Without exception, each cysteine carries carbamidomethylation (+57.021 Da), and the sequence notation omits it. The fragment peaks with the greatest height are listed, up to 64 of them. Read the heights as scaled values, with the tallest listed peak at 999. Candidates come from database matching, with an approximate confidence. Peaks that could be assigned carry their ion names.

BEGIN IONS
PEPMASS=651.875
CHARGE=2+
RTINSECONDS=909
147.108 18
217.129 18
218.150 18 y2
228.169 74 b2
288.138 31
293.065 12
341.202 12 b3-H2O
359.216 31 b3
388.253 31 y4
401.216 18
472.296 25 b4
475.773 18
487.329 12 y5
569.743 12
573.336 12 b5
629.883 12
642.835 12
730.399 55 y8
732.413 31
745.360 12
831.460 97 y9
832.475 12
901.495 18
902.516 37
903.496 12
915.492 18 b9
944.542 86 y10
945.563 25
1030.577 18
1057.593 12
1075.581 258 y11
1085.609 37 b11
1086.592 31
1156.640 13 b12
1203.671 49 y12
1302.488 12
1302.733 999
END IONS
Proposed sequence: VKMLTGDAVGIAK
Match confidence: 99%
Alternative assignments: -
Mods: none | Formula: C57H103N15O17S | Backbone bonds with an ion: 9 of 12 | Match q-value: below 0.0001 | Residues the ladder does not order: G6-A8, G10-I11

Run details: Recorded for this sample: organism: Schwanniomyces etchellsii; strain: CECT 11406; material: yeast cells. Proteins were cut into peptides with trypsin. Recorded on TripleTOF 6600+.